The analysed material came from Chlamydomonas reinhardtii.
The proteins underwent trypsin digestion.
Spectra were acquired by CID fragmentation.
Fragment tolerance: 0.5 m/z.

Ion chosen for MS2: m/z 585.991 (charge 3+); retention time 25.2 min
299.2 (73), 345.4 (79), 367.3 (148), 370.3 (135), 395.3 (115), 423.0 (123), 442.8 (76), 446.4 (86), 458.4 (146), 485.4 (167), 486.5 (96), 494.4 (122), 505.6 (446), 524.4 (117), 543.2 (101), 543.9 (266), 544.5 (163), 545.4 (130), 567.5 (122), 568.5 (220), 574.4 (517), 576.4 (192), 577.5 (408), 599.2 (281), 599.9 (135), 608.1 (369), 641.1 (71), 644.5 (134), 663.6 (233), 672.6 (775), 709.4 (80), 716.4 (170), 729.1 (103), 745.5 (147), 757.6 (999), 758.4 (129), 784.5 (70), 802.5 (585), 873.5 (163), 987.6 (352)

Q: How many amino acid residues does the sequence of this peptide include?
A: Residue count: 16.

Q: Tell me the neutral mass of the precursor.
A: By the relation M = (m/z − 1.00728) × 3, M is 1754.951 Da.

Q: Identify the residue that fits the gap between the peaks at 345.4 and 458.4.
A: The difference is 113.0, which corresponds to leucine or isoleucine (L/I), residue mass 113.1.

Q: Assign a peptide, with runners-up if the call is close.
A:
  ELGLEQGGKKEELVAR: confident

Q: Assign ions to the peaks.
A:
| m/z | ion |
|---|---|
| 345.4 | y3 |
| 395.3 | b4-H2O |
| 423.0 | y7²⁺ |
| 442.8 | y12-H2O³⁺ |
| 458.4 | y4 |
| 505.6 | y14³⁺ |
| 524.4 | b5-H2O |
| 543.2 | y15³⁺ |
| 543.9 | y10²⁺ |
| 576.4 | b11-H2O²⁺ |
| 608.1 | y11²⁺ |
| 641.1 | b12-H2O²⁺ |
| 663.6 | y12-H2O²⁺ |
| 672.6 | y12²⁺ |
| 709.4 | b7-H2O |
| 716.4 | y6 |
| 729.1 | y13²⁺ |
| 757.6 | y14²⁺ |
| 784.5 | b8 |

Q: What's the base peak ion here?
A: Peak at m/z 757.6, assigned y14²⁺: the last 14 residues (GLEQGGKKEELVAR), charge 2+.

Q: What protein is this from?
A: Uncharacterized protein (CHLRE_03g176100v5, A8IDY8), residues 21 to 36.